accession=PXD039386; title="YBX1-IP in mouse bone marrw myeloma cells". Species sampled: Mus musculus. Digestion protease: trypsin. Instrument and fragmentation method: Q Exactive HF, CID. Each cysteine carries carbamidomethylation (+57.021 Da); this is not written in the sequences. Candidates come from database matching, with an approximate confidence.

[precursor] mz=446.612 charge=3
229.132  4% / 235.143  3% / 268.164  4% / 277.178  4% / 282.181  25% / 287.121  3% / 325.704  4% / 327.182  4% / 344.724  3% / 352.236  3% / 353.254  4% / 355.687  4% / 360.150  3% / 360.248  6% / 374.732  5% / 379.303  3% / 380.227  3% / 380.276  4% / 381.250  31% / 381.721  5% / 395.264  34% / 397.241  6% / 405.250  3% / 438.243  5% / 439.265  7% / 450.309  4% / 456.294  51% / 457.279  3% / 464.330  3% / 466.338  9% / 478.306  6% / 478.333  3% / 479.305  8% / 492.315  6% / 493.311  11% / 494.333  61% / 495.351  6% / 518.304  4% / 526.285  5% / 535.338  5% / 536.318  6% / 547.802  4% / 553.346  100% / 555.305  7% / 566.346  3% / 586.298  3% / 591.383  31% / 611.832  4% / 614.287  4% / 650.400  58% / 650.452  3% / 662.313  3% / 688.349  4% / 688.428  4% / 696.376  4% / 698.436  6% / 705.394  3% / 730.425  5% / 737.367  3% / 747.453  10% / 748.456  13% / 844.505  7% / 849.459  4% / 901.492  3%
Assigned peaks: y5(2+) 277.18, b3 282.18, y6(2+) 325.70, int PALV 381.25, b4 395.26, y4-NH3 439.27, y4 456.29, a5 466.34, int PALVP 478.31, b5 494.33, y5-NH3 536.32, y5 553.35, b6 591.38, y6 650.40, b7 688.43, y7-NH3 730.43, y7 747.45, y8 844.51
Best hit: LPALVPPPPPALR - 98%
Mods: none; Elemental formula: C65H108N16O14; Monoisotopic mass: 1336.8231 Da; Share of listed intensity explained: 69%; Source protein: Unconventional myosin-XVIIIa (Myo18a, Q9JMH9); Organism: Mus musculus; Precursor neutral mass: 1336.814 Da; Residues whose order the peaks leave open: L1-A3, P10-R13